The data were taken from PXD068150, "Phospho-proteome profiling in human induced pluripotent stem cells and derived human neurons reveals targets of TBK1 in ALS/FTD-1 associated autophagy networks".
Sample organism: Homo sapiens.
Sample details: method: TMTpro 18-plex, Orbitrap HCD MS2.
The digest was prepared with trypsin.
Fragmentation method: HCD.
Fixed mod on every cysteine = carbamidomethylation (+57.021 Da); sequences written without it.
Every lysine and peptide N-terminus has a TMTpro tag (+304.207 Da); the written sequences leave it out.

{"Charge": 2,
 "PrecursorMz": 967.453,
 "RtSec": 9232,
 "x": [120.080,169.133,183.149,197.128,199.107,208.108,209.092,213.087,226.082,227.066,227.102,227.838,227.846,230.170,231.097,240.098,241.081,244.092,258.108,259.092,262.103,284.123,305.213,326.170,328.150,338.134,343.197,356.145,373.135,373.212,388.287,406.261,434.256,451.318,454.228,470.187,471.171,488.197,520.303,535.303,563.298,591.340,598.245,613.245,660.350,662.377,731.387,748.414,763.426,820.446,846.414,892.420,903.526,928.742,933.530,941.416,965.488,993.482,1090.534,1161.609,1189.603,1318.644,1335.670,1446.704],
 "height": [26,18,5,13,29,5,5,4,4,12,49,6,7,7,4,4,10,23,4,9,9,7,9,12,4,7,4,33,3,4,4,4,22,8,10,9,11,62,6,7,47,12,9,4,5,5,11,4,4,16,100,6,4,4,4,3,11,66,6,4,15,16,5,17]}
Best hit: EEPADFPVEQPEEN
Estimated confidence: secure, 99%
Competing matches: n/a
Modifications: only the fixed ones
Elemental formula: C78[13C]7H125N17[15N]2O32
Bond coverage: 11 of 13
Protein: DBIRD complex subunit ZNF326 (ZNF326, Q5BKZ1)
Location: 569-582
Protein's organism: Homo sapiens
Peak annotations: 120.080 immonium F, 169.133 internal PV-CO, 197.128 internal PV, 199.107 internal EP-CO, 209.092 internal EP-H2O, 227.102 internal EP, 231.097 internal EE-CO, 240.098 internal EQ-H2O, 241.081 internal EE-H2O, 244.092 y2-H2O, 258.108 internal EQ, 259.092 internal EE, 262.103 y2, 284.123 internal PAD, 305.213 cleaved tag, 326.170 internal PVE, 338.134 internal PEE-H2O, 356.145 internal PEE, 373.135 y3-H2O, 406.261 a1, 434.256 b1, 454.228 internal PVEQ, 470.187 y4-H2O, 471.171 y4-NH3, 488.197 y4, 535.303 a2, 563.298 b2, 598.245 y5-H2O, 660.350 b3, 731.387 b4, 846.414 b5, 941.416 y8, 965.488 a6, 993.482 b6, 1090.534 b7, 1161.609 a8, 1189.603 b8, 1318.644 b9, 1446.704 b10